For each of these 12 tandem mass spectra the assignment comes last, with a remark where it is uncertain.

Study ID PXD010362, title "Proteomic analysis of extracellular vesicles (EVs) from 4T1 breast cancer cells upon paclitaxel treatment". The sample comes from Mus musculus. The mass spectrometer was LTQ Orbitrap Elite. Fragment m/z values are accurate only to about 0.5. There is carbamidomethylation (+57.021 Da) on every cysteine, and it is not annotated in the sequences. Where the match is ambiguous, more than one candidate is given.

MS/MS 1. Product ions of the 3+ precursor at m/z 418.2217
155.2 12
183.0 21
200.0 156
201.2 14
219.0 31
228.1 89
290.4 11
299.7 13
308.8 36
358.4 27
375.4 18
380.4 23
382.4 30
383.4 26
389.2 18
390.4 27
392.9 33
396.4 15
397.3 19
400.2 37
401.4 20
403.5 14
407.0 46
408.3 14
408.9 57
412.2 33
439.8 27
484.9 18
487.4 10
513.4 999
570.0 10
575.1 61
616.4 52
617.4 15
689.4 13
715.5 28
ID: no reliable match

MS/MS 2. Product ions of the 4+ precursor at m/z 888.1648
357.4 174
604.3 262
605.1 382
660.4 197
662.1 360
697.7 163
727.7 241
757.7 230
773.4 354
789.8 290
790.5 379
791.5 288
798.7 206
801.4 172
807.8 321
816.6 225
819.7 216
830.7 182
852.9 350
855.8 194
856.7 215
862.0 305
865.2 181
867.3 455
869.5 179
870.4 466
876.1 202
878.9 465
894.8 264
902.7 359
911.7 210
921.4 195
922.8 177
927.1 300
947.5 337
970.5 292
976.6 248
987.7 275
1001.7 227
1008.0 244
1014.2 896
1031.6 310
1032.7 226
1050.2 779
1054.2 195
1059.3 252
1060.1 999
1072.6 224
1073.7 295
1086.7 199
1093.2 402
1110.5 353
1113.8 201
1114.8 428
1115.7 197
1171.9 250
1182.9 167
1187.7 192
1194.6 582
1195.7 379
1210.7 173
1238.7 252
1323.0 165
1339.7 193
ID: unknown

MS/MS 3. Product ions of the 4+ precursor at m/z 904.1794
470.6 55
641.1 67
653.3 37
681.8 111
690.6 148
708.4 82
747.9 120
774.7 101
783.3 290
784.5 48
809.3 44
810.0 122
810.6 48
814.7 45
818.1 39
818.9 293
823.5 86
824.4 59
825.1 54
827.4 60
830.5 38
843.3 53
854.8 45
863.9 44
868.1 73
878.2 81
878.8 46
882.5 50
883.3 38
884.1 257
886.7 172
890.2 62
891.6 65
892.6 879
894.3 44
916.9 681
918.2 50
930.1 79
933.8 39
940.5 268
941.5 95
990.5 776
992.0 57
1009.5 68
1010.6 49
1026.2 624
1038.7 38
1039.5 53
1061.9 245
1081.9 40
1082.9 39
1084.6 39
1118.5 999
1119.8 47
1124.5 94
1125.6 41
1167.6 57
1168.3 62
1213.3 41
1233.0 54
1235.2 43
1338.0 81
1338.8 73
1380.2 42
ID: unassigned

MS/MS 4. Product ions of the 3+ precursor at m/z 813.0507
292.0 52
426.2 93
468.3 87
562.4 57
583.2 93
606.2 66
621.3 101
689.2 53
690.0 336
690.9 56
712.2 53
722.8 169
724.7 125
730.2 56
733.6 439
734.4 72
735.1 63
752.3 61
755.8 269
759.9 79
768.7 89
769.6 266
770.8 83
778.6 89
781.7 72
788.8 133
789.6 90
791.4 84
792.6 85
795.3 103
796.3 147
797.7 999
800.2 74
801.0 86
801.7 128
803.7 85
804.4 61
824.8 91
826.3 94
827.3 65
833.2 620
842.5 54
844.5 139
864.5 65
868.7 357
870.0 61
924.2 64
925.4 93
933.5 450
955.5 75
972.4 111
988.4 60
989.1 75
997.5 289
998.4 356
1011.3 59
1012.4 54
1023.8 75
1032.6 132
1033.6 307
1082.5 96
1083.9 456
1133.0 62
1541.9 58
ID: none found

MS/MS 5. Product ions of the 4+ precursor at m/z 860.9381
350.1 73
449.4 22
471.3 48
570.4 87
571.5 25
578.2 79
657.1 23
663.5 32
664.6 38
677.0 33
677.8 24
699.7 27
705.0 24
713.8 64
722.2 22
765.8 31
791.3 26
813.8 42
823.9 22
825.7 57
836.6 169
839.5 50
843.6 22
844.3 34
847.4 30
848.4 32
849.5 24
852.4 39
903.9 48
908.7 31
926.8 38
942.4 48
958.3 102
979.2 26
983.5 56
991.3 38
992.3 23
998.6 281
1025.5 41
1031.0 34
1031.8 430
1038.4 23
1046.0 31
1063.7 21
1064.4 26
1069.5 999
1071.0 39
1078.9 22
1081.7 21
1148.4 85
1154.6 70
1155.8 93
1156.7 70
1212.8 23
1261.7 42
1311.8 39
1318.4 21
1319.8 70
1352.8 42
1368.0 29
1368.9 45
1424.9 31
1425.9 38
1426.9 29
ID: no confident match

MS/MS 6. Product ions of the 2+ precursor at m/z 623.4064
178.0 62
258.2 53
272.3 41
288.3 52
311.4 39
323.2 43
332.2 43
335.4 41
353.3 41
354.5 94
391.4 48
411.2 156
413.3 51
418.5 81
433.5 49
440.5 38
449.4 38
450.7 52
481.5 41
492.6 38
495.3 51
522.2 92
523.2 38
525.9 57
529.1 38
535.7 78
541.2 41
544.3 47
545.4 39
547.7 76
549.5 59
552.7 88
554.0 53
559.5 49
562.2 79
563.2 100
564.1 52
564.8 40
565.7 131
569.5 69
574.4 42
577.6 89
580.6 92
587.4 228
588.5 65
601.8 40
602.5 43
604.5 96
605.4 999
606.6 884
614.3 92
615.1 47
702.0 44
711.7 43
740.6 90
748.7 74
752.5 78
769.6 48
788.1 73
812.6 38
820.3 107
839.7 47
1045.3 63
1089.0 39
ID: no peptide assigned

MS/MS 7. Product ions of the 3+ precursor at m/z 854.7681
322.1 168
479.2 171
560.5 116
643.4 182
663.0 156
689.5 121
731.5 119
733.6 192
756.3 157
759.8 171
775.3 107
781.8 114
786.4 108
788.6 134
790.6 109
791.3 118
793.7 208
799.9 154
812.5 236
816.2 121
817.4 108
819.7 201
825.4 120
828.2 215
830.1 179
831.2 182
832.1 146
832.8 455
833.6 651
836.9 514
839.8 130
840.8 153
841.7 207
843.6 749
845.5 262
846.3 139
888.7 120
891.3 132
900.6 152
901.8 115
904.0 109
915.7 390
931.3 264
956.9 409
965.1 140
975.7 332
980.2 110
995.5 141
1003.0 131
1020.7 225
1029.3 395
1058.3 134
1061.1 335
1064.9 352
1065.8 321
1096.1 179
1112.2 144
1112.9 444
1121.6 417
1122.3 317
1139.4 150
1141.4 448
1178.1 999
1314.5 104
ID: AHLLAQVIENLECDPKHYQQR (prob. 99%)
Share of listed intensity explained: 29%
Stretches of unproven order: A1-H2, I8-E9, N10-D14, P15-K16, H17-R21
Fragment matches:
322.1	b3
731.5	y5
733.6	b7
843.6	b15-H2O++
915.7	y14++
956.9	y7
965.1	y15++
975.7	b9
1029.3	y16++
1064.9	y17++
1178.1	y19++

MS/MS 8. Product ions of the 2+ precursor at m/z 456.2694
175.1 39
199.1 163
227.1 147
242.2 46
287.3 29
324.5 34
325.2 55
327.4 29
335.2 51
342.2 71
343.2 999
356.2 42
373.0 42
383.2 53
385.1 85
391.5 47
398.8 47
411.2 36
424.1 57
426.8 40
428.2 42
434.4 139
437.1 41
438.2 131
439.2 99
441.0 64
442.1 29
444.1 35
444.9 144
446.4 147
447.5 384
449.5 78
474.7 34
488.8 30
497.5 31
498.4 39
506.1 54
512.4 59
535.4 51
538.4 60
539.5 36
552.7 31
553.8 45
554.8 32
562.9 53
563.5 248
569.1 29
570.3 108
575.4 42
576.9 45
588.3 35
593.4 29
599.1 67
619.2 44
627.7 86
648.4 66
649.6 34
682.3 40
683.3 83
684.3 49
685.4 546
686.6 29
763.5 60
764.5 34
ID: unknown

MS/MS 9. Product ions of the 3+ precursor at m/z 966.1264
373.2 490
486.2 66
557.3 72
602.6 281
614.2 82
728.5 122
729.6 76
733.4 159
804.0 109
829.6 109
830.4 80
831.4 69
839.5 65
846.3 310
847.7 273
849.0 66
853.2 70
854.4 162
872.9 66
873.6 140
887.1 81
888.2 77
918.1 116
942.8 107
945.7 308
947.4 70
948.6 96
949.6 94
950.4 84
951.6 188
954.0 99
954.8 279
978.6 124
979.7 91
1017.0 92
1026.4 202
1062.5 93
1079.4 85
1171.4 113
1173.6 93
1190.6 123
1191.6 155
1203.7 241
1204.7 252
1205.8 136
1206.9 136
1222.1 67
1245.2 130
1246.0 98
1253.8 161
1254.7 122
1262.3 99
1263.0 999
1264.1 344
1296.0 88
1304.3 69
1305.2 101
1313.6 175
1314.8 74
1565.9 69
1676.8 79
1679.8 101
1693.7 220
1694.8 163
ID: QVQVDYIDTQTCNQPQSYNGAITPR (prob. 99%)
Share of listed intensity explained: 59%
Stretches of unproven order: Q1-V4, D5-Y6, D8-T9, T11-N13, P15-Q16, S17-Y18, T23-R25
Fragment matches:
373.2	y3
486.2	y4
557.3	y5
602.6	y11++
614.2	y6
728.5	y7
729.6	y7 iso1
733.4	b6
829.6	b7-NH3
846.3	b7
847.7	b14++
854.4	y15++
873.6	y8-H2O
887.1	b15-H2O++
918.1	y16++
978.6	y9
979.7	y9 iso1
1017.0	y18-H2O++
1026.4	y18++
1062.5	b9
1173.6	b10-NH3
1190.6	b10
1203.7	y11
1222.1	y21++
1253.8	b22-H2O++
1263.0	b22++
1304.3	b23-H2O++
1313.6	b23++ or y12-H2O
1565.9	b13
1676.8	b14-NH3
1693.7	b14
1694.8	b14 iso1

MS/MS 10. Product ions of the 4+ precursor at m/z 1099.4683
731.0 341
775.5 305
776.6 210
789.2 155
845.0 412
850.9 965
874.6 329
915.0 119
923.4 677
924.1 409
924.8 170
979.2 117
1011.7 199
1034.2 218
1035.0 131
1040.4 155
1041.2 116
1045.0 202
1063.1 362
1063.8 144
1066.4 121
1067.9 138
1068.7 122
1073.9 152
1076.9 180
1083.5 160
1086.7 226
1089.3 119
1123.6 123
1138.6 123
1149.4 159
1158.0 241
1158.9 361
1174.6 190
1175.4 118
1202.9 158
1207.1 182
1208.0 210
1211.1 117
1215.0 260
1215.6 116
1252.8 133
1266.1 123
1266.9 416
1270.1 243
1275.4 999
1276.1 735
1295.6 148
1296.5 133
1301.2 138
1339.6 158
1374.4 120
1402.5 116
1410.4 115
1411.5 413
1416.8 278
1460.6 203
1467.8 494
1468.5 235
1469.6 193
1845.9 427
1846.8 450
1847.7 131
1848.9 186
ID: unassigned

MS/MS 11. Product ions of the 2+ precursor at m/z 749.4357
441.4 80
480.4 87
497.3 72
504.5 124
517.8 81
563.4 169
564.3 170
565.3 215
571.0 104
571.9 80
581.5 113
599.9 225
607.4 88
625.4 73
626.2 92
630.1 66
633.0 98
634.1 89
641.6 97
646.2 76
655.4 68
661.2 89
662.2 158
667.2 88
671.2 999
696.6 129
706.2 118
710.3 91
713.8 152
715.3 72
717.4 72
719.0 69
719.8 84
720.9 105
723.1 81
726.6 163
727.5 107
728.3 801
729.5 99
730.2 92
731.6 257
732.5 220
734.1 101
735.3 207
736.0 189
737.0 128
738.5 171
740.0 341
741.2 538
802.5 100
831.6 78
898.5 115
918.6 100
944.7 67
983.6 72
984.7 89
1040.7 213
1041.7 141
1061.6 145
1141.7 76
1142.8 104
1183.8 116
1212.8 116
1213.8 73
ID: unassigned

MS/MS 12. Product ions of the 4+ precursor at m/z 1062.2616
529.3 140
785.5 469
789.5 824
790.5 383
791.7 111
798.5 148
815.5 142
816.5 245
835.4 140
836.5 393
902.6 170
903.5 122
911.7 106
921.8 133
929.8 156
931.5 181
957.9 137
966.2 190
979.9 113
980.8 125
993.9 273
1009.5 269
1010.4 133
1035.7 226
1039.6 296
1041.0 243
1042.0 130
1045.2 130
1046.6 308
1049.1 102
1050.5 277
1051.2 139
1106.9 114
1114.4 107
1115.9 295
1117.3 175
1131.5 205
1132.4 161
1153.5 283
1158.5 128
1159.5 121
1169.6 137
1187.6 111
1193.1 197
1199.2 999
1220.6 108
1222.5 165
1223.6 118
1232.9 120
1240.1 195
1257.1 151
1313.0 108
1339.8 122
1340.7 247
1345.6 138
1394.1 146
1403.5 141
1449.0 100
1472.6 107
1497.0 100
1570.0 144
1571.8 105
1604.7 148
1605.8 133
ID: not identified